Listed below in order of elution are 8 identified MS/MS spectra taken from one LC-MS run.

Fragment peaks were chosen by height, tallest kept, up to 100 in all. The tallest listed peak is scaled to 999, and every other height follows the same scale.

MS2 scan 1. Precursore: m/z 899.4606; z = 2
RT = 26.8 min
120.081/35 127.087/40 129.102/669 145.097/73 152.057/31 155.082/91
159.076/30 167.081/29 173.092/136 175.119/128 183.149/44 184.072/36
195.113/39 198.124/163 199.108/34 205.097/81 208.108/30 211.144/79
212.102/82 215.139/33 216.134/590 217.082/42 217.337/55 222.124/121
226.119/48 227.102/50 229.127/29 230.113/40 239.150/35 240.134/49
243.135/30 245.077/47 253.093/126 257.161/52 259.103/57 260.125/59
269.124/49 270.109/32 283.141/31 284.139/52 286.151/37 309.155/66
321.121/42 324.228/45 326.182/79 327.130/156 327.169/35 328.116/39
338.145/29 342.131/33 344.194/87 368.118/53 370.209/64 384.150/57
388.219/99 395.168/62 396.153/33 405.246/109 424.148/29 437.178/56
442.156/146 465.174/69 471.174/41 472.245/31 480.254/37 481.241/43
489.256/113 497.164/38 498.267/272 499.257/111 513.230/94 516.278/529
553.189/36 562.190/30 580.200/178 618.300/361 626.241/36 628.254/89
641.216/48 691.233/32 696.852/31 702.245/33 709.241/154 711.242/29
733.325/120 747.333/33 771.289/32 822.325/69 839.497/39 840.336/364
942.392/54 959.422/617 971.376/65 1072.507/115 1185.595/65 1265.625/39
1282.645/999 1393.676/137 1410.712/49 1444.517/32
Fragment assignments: 175.119 y1 +R, 489.256 y3 +WQ, 618.300 y4 +E, 733.325 y5 +D, 959.422 y7 +PE, 1072.507 y8 +L, 1185.595 y9 +L, 1282.645 y10 +P, 1410.712 y11 +Q, 173.092 b2 +TA, 260.125 b3 +S, 388.219 b4 +K, 516.278 b5 +Q, 839.497 b8 +PLL, 286.151 y2-NH3, 942.392 y7-NH3, 1265.625 y10-NH3, 1393.676 y11-NH3, 696.852 y11-H2O²⁺, 155.082 b2-H2O, 370.209 b4-H2O, 498.267 b5-H2O, 499.257 b5-NH3, 145.097 a2, 159.076 internal AS, 183.149 internal PL-CO, 198.124 internal QP-CO, 199.108 internal PE-CO, 211.144 internal PL, 216.134 internal SK, 217.082 internal ED-CO, 226.119 internal QP, 227.102 internal PE, 245.077 internal ED, 257.161 internal KQ, 324.228 internal PLL, 326.182 internal SKQ-H2O, 342.131 internal PED, 344.194 internal SKQ, 471.174 internal PEDE
Peptide matches:
  TASKQPLLPEDEWQR [high]

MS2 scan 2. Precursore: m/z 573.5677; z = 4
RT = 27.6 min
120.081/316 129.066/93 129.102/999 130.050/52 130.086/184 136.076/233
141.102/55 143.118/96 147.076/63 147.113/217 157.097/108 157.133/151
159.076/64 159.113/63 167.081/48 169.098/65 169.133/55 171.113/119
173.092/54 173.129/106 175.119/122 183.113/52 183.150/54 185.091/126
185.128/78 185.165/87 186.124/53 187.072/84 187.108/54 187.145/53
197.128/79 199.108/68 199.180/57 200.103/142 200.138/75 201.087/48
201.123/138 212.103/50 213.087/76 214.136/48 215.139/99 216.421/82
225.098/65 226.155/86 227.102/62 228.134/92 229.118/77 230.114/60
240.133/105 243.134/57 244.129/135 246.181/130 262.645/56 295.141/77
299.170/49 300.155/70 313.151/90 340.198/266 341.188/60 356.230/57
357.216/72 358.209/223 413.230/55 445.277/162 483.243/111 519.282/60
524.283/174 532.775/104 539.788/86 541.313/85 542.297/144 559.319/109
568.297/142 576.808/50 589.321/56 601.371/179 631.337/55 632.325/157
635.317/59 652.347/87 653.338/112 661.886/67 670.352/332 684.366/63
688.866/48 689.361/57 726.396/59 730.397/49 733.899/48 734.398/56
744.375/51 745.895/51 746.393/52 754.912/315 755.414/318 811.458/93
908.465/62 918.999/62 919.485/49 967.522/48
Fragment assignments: 147.113 y1 +K, 246.181 y2 +V, 445.277 y4 +AQ, 601.371 y6 +GV, 413.230 y8²⁺ +SH, 661.886 y12²⁺, 726.396 y13²⁺ +E, 754.912 y14²⁺ +G, 811.458 y15²⁺ +I, 541.313 y15³⁺, 918.999 y17²⁺ +SQ, 967.522 y18²⁺ +P, 186.124 b2 +KG, 358.209 b4 +AT, 228.134 b5²⁺ +P, 542.297 b6 +S, 670.352 b7 +Q, 733.899 b14²⁺, 129.102 y1-H2O, 130.086 y1-NH3, 356.230 y3-H2O, 357.216 y3-NH3, 539.788 y10-H2O²⁺, 745.895 y14-H2O²⁺, 746.393 y14-NH3²⁺, 169.098 b2-NH3, 240.133 b3-NH3, 120.081 b3-H2O²⁺, 340.198 b4-H2O, 341.188 b4-NH3, 524.283 b6-H2O, 262.645 b6-H2O²⁺, 652.347 b7-H2O, 212.103 internal GAT-H2O, 230.114 internal GAT, 295.141 internal PSQ-H2O, 299.170 internal QIG, 300.155 internal IGE, 313.151 internal PSQ, 734.398 b14²⁺ iso1, 755.414 y14²⁺ iso1
Peptide matches:
  KGATPSQIGEILRDSHGVAQVK [high]

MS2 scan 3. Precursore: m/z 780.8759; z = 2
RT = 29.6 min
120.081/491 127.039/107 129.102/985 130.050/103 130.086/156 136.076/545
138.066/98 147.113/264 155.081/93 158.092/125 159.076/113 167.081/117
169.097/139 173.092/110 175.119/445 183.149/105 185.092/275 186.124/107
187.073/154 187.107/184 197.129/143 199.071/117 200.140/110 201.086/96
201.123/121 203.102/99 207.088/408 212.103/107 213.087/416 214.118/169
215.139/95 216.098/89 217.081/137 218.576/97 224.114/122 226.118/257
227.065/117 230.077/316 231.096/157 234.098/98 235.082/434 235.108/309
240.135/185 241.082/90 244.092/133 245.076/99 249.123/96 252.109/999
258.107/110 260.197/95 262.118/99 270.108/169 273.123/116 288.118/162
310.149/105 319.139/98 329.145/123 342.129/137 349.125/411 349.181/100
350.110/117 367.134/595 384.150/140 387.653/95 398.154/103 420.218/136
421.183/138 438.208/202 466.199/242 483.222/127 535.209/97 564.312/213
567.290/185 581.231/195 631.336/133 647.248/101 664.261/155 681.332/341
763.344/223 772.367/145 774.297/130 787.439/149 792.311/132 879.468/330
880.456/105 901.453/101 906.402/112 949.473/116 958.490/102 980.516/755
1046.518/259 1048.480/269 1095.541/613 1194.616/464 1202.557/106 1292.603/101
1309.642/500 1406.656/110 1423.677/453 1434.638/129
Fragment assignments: 175.119 y1 +R, 349.181 y3 +SS, 420.218 y4 +A, 567.290 y5 +F, 681.332 y6 +N, 879.468 y8 +VV, 980.516 y9 +T, 1095.541 y10 +D, 1194.616 y11 +V, 1309.642 y12 +D, 1423.677 y13 +N, 252.109 b2 +HN, 367.134 b3 +D, 466.199 b4 +V, 581.231 b5 +D, 158.092 y1-NH3, 1292.603 y12-NH3, 1406.656 y13-NH3, 234.098 b2-H2O, 235.082 b2-NH3, 349.125 b3-H2O, 350.110 b3-NH3, 664.261 b6-H2O, 763.344 b7-H2O, 224.114 a2, 438.208 a4, 772.367 precursor-NH3²⁺, 159.076 internal AS, 186.124 internal VN-CO, 199.071 internal DT-H2O, 201.123 internal TV, 214.118 internal VN, 217.081 internal DT, 230.077 internal ND, 262.118 internal NF, 329.145 internal NDV, 120.081 Imm-F
Peptide matches:
  HNDVDTVVNFASSR [high]

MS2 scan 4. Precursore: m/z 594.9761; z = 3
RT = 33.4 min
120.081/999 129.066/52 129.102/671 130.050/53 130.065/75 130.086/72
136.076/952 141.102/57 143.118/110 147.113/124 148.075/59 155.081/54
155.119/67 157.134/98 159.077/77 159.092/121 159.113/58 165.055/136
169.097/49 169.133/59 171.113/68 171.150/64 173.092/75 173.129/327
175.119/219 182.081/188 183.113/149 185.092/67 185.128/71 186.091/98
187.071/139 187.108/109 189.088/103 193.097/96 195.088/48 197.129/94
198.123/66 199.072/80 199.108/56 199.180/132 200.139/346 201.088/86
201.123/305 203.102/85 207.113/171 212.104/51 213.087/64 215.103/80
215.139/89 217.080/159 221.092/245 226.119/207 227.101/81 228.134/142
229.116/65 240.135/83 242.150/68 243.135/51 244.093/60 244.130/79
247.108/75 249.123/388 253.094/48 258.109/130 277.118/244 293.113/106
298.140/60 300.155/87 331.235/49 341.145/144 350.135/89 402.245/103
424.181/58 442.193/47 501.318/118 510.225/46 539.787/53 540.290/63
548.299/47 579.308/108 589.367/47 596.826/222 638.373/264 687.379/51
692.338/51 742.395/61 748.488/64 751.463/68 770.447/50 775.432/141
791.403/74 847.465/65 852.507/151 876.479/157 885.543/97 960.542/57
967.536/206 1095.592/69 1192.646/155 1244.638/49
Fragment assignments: 175.119 y1 +R, 402.245 y3 +NI, 501.318 y4 +V, 638.373 y5 +H, 751.463 y6 +I, 852.507 y7 +T, 967.536 y8 +D, 1095.592 y9 +Q, 548.299 y9²⁺, 1192.646 y10 +P, 596.826 y10²⁺, 221.092 b2 +YG, 350.135 b3 +E, 539.787 y9-NH3²⁺, 193.097 a2, 242.150 internal AGL, 258.109 internal GEA, 341.145 internal PQD, 442.193 internal PQDT, 692.338 internal PQDTIH, 136.076 Imm-Y, 540.290 y9-NH3²⁺ iso1
Peptide matches:
  YGEAGLPQDTIHVNIR [high]

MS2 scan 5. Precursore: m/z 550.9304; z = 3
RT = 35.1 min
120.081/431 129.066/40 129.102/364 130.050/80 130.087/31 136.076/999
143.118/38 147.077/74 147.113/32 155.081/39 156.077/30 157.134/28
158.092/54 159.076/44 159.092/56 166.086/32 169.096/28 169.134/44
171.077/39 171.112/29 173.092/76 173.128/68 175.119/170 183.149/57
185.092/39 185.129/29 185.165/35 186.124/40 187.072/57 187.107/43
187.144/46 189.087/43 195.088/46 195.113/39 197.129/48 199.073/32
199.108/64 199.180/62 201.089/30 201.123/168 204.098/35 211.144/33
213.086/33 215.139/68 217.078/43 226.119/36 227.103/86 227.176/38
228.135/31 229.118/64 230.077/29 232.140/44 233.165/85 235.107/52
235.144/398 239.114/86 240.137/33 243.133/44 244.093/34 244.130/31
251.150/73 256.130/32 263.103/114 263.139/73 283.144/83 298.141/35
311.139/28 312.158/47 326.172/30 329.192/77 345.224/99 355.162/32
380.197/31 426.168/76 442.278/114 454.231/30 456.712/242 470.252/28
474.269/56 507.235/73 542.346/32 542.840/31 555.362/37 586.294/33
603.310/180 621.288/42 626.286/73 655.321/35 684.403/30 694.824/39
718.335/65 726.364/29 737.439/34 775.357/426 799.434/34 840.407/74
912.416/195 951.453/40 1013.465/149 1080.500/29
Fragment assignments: 175.119 y1 +R, 232.140 y2 +G, 345.224 y3 +L, 474.269 y4 +E, 603.310 y5 +E, 718.335 y6 +D, 775.357 y7 +G, 912.416 y8 +H, 456.712 y8²⁺, 1013.465 y9 +T, 507.235 y9²⁺, 621.288 y11²⁺ +DI, 694.824 y12²⁺ +F, 263.139 b2 +VY, 158.092 y1-NH3, 235.144 a2, 143.118 internal LG-CO, 171.112 internal LG, 187.144 internal IT-CO, 195.088 internal HG, 197.129 internal IT-H2O, 201.123 internal DI-CO, 215.139 internal IT, 229.118 internal DI, 235.107 internal FD-CO, 239.114 internal TH, 243.133 internal EL, 263.103 internal FD, 283.144 internal YF-CO, 311.139 internal YF, 426.168 internal YFD, 120.081 Imm-F, 136.076 Imm-Y
Peptide matches:
  VYFDITHGDEELGR [high]

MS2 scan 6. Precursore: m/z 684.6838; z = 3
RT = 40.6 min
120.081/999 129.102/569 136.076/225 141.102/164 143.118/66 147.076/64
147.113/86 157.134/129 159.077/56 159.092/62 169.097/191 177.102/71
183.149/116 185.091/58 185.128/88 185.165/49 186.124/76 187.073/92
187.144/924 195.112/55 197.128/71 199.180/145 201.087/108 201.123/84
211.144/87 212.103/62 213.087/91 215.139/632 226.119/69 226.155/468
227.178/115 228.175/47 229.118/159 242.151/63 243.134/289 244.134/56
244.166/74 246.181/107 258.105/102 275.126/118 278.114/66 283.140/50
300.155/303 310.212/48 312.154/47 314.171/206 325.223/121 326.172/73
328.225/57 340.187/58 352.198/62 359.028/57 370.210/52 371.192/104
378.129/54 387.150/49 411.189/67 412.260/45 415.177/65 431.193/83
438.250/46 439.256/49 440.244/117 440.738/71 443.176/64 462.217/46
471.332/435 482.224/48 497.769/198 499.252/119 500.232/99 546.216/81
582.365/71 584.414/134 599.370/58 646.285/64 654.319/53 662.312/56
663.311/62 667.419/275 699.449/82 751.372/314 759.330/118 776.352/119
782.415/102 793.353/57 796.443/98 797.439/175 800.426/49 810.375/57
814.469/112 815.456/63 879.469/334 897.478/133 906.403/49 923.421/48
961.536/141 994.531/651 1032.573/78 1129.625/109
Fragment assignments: 147.113 y1 +K, 246.181 y2 +V, 471.332 y4 +PK, 584.414 y5 +L, 814.469 y7 +DD, 961.536 y8 +F, 1032.573 y9 +A, 1129.625 y10 +P, 242.151 b2 +[Acetyl]-AK, 370.210 b3 +Q, 499.252 b4 +E, 662.312 b5 +Y, 776.352 b6 +N, 923.421 b7 +F, 462.217 b7²⁺, 129.102 y1-H2O, 797.439 y7-NH3, 352.198 b3-H2O, 482.224 b4-NH3, 759.330 b6-NH3, 906.403 b7-NH3, 325.223 internal PKV, 326.172 internal DLP, 378.129 internal FDD, 431.193 internal PAFD, 546.216 internal PAFDD, 120.081 Imm-F, 136.076 Imm-Y
Peptide matches:
  [Acetyl]-AKQEYNFPAFDDLPKVK [high]

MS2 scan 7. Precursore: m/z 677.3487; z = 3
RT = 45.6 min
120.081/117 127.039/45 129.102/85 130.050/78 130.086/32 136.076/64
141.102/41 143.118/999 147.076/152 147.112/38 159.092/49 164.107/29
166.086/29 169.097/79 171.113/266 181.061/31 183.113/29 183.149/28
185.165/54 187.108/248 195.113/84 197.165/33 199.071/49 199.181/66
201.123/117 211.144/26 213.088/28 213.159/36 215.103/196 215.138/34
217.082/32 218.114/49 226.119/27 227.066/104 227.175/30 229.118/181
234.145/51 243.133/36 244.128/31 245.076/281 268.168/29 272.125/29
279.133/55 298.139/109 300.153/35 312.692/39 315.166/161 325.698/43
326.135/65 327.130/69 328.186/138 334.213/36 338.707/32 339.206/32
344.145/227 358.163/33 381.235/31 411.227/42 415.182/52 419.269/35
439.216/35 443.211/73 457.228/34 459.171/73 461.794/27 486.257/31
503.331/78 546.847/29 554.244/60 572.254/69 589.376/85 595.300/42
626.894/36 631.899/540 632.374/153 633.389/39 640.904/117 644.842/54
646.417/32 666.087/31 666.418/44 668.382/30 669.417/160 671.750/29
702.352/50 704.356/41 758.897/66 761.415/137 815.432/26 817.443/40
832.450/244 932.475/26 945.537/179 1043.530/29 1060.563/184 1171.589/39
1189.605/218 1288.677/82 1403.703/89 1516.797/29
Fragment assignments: 147.112 y1 +K, 234.145 y2 +S, 503.331 y4 +RL, 632.374 y5 +E, 761.415 y6 +E, 832.450 y7 +A, 945.537 y8 +L, 1060.563 y9 +D, 1189.605 y10 +E, 595.300 y10²⁺, 1288.677 y11 +V, 644.842 y11²⁺, 1403.703 y12 +D, 702.352 y12²⁺, 1516.797 y13 +L, 758.897 y13²⁺, 171.113 b2 +GI, 300.153 b3 +E, 415.182 b4 +D, 129.102 y1-H2O, 130.086 y1-NH3, 815.432 y7-NH3, 1043.530 y9-NH3, 1171.589 y10-H2O, 143.118 a2, 326.135 internal EDV-H2O, 328.186 internal DVL, 344.145 internal EDV, 358.163 internal IED, 443.211 internal DVLD, 457.228 internal IEDV, 459.171 internal DVED
Peptide matches:
  GIEDVLDVEDLAEERLSK [high]

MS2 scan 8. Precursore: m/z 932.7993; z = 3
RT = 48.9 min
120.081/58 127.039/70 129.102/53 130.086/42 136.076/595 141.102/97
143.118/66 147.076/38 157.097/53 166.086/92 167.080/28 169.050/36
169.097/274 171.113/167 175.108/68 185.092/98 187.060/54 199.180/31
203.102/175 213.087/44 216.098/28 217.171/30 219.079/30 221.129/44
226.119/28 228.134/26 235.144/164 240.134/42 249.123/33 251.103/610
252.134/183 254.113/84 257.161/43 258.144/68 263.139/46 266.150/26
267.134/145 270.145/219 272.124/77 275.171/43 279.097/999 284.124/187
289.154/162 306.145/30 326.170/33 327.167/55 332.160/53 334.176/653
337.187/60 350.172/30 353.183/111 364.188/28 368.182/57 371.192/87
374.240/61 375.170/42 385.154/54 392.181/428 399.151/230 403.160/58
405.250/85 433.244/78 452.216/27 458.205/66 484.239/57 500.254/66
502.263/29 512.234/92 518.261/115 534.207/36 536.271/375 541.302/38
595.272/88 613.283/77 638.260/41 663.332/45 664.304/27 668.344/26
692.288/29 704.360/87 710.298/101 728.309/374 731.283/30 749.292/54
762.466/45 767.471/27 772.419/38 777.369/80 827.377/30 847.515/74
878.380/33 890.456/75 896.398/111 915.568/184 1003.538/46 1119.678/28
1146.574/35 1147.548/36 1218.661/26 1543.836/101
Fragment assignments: 275.171 y2 +QK, 374.240 y3 +V, 663.332 y6 +SSD, 777.369 y7 +N, 890.456 y8 +I, 1003.538 y9 +I, 1218.661 y11 +SK, 1543.836 y14 +PDL, 772.419 y14²⁺, 1146.574 y21²⁺, 279.097 b2 +DY, 392.181 b3 +L, 129.102 y1-H2O, 130.086 y1-NH3, 257.161 y2-H2O, 258.144 y2-NH3, 251.103 a2, 364.188 a3, 254.113 internal PSS-H2O, 272.124 internal PSS, 326.170 internal PDL, 534.207 internal PSSMM, 541.302 internal PDLSK, 136.076 Imm-Y
Peptide matches:
  DYLLPSSMMSQPDLSKIINSSDVQK [fairly high]

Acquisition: Recorded for this sample: organism: Alternaria alternata; material: resting conidia. Protein cleavage by trypsin. Tandem mass spectra were obtained on Q Exactive.